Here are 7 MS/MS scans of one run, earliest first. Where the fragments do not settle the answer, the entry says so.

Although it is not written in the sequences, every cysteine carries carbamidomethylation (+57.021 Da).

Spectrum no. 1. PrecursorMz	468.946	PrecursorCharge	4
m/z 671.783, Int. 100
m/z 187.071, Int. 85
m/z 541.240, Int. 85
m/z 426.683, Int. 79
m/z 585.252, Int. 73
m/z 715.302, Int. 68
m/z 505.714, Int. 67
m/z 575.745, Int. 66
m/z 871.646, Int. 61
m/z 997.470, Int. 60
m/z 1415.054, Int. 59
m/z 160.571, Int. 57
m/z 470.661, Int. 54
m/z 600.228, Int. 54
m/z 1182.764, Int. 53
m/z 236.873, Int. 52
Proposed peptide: ADSGAESSSAGTHHDGDSGK (probable, 90%)
Bonds covered: 6 of 19 | Protein match: Enoyl-CoA delta isomerase 2, mitochondrial (BV898_16349, A0A9X6RL14) | Protein positions: 113-132 | Species: Hypsibius exemplaris
Labelled peaks:
* 187.071 = b2
* 426.683 = y8^2
* 505.714 = y10^2
* 541.240 = y11^2
* 575.745 = y12-H2O^2
* 600.228 = b7-H2O
* 671.783 = y14^2
* 715.302 = y7

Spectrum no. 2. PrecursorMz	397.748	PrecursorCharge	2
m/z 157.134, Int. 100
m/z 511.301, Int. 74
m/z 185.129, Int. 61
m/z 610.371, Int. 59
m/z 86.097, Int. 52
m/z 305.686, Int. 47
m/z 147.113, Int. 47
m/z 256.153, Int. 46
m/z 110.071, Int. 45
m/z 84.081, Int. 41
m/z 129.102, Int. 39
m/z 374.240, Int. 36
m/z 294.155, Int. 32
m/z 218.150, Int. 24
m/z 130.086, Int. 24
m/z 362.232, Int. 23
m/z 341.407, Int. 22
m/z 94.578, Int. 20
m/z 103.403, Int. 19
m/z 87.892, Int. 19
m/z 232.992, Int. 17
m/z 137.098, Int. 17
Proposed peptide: ALVHGVAK (probable, 95%)
Bonds covered: 6 of 7 | Protein match: Ribosomal protein L19 (BV898_04922, A0A1W0X151) | Protein positions: 235-242 | Species: Hypsibius exemplaris
Labelled peaks:
* 84.081 = immonium K-NH3
* 86.097 = immonium L/I
* 110.071 = immonium H
* 129.102 = y1-H2O
* 130.086 = y1-NH3
* 147.113 = y1
* 157.134 = a2
* 185.129 = b2
* 218.150 = y2
* 256.153 = y5^2
* 294.155 = internal VHG
* 305.686 = y6^2
* 362.232 = y7^2
* 374.240 = y4
* 511.301 = y5
* 610.371 = y6

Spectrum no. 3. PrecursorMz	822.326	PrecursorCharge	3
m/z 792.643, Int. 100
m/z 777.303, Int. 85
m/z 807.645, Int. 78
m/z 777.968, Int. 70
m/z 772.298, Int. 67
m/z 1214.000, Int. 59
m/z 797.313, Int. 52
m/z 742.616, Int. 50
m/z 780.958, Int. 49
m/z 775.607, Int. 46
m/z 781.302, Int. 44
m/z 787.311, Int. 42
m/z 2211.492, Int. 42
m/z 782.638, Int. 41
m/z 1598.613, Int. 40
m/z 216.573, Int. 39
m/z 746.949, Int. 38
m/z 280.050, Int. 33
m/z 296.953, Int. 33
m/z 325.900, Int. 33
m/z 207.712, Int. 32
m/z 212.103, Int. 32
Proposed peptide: unidentified

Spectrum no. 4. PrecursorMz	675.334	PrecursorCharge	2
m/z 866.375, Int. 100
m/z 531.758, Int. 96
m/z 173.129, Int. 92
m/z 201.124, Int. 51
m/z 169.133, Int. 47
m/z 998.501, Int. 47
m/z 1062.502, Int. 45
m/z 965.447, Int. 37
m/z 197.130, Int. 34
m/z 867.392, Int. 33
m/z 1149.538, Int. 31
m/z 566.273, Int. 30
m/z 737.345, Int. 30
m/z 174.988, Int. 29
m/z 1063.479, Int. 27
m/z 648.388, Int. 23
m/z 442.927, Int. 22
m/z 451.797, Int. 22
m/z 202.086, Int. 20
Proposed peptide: SLSPVEFM[+15.9949]NGPR (favoured, 80%)
Labelled peaks:
* 169.133 = internal PV-CO
* 173.129 = a2
* 197.130 = internal PV
* 201.124 = b2
* 531.758 = y9^2
* 566.273 = y10-H2O^2
* 737.345 = y6
* 866.375 = y7
* 965.447 = y8
* 998.501 = y9-CH4SO
* 1062.502 = y9
* 1149.538 = y10

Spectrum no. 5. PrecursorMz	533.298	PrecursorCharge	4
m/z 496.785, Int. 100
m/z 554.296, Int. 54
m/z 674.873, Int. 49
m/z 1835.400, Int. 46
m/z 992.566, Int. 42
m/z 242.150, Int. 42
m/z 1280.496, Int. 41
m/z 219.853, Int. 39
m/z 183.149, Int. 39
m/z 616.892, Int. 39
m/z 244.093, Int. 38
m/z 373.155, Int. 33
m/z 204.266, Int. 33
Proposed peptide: VQAELLQLQDPLGIRHDGK (uncertain, 60%)
Labelled peaks:
* 242.150 = internal LQ
* 244.093 = internal QD
* 496.785 = y9^2
* 554.296 = y10^2
* 674.873 = y12^2
* 992.566 = y9

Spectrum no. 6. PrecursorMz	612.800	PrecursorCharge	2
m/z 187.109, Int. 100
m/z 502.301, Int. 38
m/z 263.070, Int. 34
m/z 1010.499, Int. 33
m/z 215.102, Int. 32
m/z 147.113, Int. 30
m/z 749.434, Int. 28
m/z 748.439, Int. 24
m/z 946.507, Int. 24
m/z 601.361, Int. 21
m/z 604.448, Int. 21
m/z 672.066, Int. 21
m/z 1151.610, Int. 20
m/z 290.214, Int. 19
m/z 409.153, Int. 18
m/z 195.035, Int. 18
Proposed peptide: DVDM[+15.9949]FVNQLK (probable, 90%)
Bonds covered: 5 of 9 | Protein match: Coatomer subunit delta (BV898_07217, A0A1W0WUA3) | Protein positions: 231-240 | Species: Hypsibius exemplaris
Labelled peaks:
* 147.113 = y1
* 187.109 = a2
* 215.102 = b2
* 263.070 = internal DM[+15.9949]
* 502.301 = y4
* 601.361 = y5
* 748.439 = y6
* 946.507 = y8-CH4SO
* 1010.499 = y8

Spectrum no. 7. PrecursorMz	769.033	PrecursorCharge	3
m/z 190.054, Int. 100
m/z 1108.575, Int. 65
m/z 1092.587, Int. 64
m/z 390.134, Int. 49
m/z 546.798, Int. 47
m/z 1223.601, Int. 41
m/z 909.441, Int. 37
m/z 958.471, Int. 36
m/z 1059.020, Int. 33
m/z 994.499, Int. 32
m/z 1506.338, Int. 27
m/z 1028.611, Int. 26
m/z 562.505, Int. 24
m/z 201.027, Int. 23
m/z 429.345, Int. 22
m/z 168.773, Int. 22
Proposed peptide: [+42.0106]-M[+15.9949]EAVIDDHIDPEELQLHSR (uncertain, 60%)
Labelled peaks:
* 190.054 = b1
* 390.134 = b3
* 958.471 = y16^2
* 994.499 = y8-NH3
* 1108.575 = y9
* 1223.601 = y10

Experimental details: The study's record names Ramazzottius varieornatus and Hypsibius exemplaris. Recorded for this sample: material: storage cells; treatment: starved 48 h. The protease used was trypsin. Tandem mass spectra were obtained on Orbitrap Exploris 480 by means of HCD fragmentation.